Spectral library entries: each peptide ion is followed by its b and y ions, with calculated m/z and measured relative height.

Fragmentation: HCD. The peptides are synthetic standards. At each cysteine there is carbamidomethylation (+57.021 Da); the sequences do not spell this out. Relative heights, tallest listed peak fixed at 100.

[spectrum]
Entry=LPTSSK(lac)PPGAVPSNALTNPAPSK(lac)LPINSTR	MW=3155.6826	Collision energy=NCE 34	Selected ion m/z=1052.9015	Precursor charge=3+
MZ        rel. int. assignment
175.119   22        y1
211.144   5         b2
312.192   4         b3
363.199   6         y3
477.242   11        y4
504.772   4         b10^2+
592.835   21        y10^2+
676.880   4         y12^2+
686.372   22        b6
687.378   75        y6
738.888   24        b15^2+
783.425   6         b7
800.462   17        y7
1000.579  7         y8
1008.536  14        b10
1087.611  7         y9
1107.604  54        b11
1184.663  100       y10
1255.700  15        y11
1352.753  82        y12
1466.796  14        y13
1567.844  11        y14

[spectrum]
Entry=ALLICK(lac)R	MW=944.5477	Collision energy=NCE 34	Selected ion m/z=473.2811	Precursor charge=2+
MZ        rel. int. assignment
175.119   67        y1
185.128   100       b2
298.213   23        b3
375.235   16        y2

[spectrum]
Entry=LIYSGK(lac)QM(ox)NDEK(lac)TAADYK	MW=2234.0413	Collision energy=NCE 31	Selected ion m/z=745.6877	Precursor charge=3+
MZ        rel. int. assignment
147.113   33        y1
227.175   100       b2
310.176   96        y2
334.666   1         y6^2+
367.708   5         b6^2+
390.239   9         b3
425.203   44        y3
431.737   1         b7^2+
434.724   3         y7^2+
477.271   6         b4
496.240   40        y4
499.245   3         y8^2+
505.255   2         b8^2+
534.292   1         b5
556.759   1         y9^2+
567.277   42        y5
613.780   1         y10^2+
668.325   90        y6
687.298   1         y11^2+
734.408   9         b6
751.327   2         y12^2+
851.385   3         y13^2+
862.467   8         b7
868.441   46        y7
879.896   2         y14^2+
997.484   19        y8
1004.944  4         y16^2+
1009.502  4         b8
1044.975  1         b17^2+
1061.486  2         y17^2+
1112.511  15        y9
1123.545  2         b9
1226.554  17        y10
1238.572  1         b10
1367.615  5         b11
1373.589  4         y11
1501.647  4         y12

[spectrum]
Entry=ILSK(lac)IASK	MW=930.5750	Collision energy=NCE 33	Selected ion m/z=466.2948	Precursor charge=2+
MZ        rel. int. assignment
147.113   7         y1
227.175   18        b2
314.207   2         b3
353.211   3         y6^2+
409.753   4         y7^2+
418.266   30        y4
618.382   12        y5
698.445   7         b6
705.414   100       y6
818.498   37        y7

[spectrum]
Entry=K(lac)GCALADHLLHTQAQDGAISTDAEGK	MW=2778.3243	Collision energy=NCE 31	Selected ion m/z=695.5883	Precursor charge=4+
MZ        rel. int. assignment
147.113   12        y1
204.134   25        y2
258.145   18        b2
310.648   2         y6^2+
333.177   11        y3
354.164   5         y7^2+
394.684   1         b7^2+
404.214   15        y4
410.706   3         y8^2+
430.220   3         b11^3+
519.241   15        y5
596.278   6         y12^2+
620.289   53        y6
630.304   20        b17^3+
707.321   100       y7
764.380   3         y22^3+
794.899   1         b14^2+
816.392   4         b23^3+
820.405   25        y8
841.403   2         y24^3+
858.928   4         b15^2+
891.442   10        y9
927.963   3         y18^2+
944.952   34        b17^2+
948.463   6         y10
980.471   1         b18^2+
1038.504  36        b9
1063.490  12        y11
1089.525  1         y21^2+
1191.549  2         y12
1262.586  1         y13
1628.751  1         y16

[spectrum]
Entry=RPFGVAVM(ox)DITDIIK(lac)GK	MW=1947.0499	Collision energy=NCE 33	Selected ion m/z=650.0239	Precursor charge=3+
MZ        rel. int. assignment
147.113   13        y1
204.134   24        y2
254.161   9         b2
314.682   11        b6^2+
364.216   9         b7^2+
401.230   3         b3
404.250   65        y3
437.734   12        b8^2+
458.251   5         b4
495.247   15        b9^2+
517.334   38        y4
551.789   3         b10^2+
557.319   33        b5
602.313   7         b11^2+
628.357   80        b6
630.419   23        y5
727.425   84        b7
745.445   42        y6
846.493   100       y7
874.460   19        b8
959.577   11        y8
989.487   70        b9
1074.604  25        y9
1102.571  5         b10
1221.640  4         y10
1318.646  6         b12

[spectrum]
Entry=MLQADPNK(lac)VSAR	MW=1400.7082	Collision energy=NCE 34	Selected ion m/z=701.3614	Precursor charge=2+
MZ        rel. int. assignment
175.119   12        y1
245.132   8         b2
246.156   2         y2
333.188   11        y3
373.190   11        b3
373.711   1         y6^2+
422.238   9         y7^2+
432.257   8         y4
444.228   2         b4
479.751   1         y8^2+
559.254   2         b5
632.373   3         y5
746.416   4         y6
843.468   100       y7
958.495   23        y8
1029.532  30        y9
1157.591  14        y10
1270.675  2         y11

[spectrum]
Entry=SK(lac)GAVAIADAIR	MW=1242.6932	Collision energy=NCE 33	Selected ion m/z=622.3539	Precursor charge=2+
MZ        rel. int. assignment
175.119   8         y1
288.155   21        b2
288.203   1         y2
345.177   29        b3
359.240   20        y3
416.214   13        b4
474.267   5         y4
515.282   2         b5
545.304   12        y5
578.838   1         y11^2+
586.320   1         b6
658.388   17        y6
729.425   46        y7
828.494   34        y8
899.531   14        y9
956.552   100       y10

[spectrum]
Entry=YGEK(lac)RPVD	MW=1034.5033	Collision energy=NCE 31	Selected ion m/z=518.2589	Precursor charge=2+
MZ        rel. int. assignment
134.045   9         y1
221.092   37        b2
233.113   3         y2
330.166   13        y3
343.695   2         y5^2+
350.135   6         b3
353.680   5         b5^2+
402.206   10        b6^2+
408.217   3         y6^2+
436.727   9         y7^2+
451.740   12        b7^2+
486.267   26        y4
550.251   2         b4
686.383   41        y5
706.352   11        b5
803.405   1         b6
815.426   29        y6
872.447   100       y7
902.473   2         b7

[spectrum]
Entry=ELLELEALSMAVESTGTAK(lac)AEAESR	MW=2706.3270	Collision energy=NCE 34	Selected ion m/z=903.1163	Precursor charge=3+
MZ        rel. int. assignment
175.119   35        y1
243.134   100       b2
262.151   54        y2
356.218   29        b3
391.194   23        y3
431.717   6         y7^2+
462.231   45        y4
485.261   32        b4
591.273   40        y5
598.345   8         b5
640.310   3         y12^2+
662.310   99        y6
727.387   13        b6
798.424   31        b7
862.427   75        y7
911.508   19        b8
933.464   59        y8
955.462   4         y18^2+
998.540   9         b9
1034.511  37        y9
1091.533  93        y10
1192.580  41        y11
1200.618  7         b11
1279.612  53        y12
1408.655  47        y13
1507.724  13        y14
1578.761  7         y15

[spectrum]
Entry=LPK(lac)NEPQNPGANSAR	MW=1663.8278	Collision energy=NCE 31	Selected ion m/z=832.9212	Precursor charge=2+
MZ        rel. int. assignment
175.119   20        y1
211.144   11        b2
246.156   9         y2
333.188   7         y3
411.260   92        b3
447.231   20        y4
506.252   8         y10^2+
518.268   16        y5
525.303   48        b4
575.290   9         y6
654.346   59        b5
672.342   99        y7
776.379   100       y14^2+
786.385   34        y8
879.457   6         b7
914.444   3         y9
993.500   15        b8
1011.497  72        y10

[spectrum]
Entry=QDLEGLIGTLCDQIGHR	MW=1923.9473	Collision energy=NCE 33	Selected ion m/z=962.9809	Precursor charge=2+
MZ        rel. int. assignment
175.119   100       y1
244.093   8         b2
357.177   77        b3
486.219   43        b4
543.241   4         b5
656.325   4         b6

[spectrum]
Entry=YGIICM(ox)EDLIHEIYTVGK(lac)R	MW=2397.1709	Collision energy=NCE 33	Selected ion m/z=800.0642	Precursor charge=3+
MZ        rel. int. assignment
175.119   44        y1
221.092   53        b2
334.176   64        b3
432.257   33        y3
447.260   6         b4
531.325   12        y4
587.814   31        y9^2+
632.373   35        y5
758.412   17        y12^2+
795.436   63        y6
822.933   14        y13^2+
896.451   22        y14^2+
908.520   57        y7
1037.563  79        y8
1174.621  100       y9
1287.706  30        y10
1400.790  8         y11
1644.859  7         y13

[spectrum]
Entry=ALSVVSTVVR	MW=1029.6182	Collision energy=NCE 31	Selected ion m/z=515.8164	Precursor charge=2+
MZ        rel. int. assignment
175.119   45        y1
185.128   59        b2
272.160   31        b3
330.706   1         y6^2+
371.229   6         b4
423.756   1         y8^2+
470.297   2         b5
474.303   20        y4
561.336   82        y5
660.404   90        y6
759.472   30        y7
846.504   100       y8